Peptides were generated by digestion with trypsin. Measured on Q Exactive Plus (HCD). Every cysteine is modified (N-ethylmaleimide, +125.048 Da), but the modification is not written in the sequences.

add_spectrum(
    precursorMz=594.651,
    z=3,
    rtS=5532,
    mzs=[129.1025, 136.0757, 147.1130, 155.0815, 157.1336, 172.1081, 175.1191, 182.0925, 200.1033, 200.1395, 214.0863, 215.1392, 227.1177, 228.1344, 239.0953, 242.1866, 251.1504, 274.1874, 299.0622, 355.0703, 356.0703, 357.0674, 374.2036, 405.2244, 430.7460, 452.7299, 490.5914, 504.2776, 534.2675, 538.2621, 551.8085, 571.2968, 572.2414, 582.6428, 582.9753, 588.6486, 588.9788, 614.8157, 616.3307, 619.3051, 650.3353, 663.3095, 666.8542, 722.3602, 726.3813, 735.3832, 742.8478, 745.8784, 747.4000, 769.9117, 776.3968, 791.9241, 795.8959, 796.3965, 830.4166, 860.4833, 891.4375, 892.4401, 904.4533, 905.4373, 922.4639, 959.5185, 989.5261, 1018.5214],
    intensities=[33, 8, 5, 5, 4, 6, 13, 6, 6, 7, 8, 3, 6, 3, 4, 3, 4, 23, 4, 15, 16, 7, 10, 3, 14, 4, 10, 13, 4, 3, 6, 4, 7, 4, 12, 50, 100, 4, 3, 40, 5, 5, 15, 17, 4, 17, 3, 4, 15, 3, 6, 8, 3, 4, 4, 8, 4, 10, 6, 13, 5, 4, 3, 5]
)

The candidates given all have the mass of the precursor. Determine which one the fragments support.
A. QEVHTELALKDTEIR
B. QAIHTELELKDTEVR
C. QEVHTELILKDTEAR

B: QAIHTELELKDTEVR. Ion matches (b and y): 1 for A, 16 for B and 1 for C.

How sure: 99%
Peak annotations: 172.1081: a2+, 175.1191: y1+, 182.0925: b2-H2O+, 200.1033: b2+, 242.1866: internal-LK, 251.1504: internal-IH, 274.1874: y2+, 374.2036: y6++, 430.7460: y7++, 452.7299: b8-H2O++, 490.5914: y12+++, 504.2776: y4+, 534.2675: b5-NH3+, 551.8085: y9++, 588.6486: p-H2O+++, 588.9788: p-NH3+++, 616.3307: y10++, 619.3051: y5+, 663.3095: b6-NH3+, 666.8542: y11++, 726.3813: y12-H2O++, 735.3832: y12++, 745.8784: b13-H2O++, 747.4000: y6+, 776.3968: b7-NH3+, 791.9241: y13++, 860.4833: y7+, 904.4533: b8-H2O+, 905.4373: b8-NH3+, 922.4639: b8+, 989.5261: y8+, 1018.5214: b9-NH3+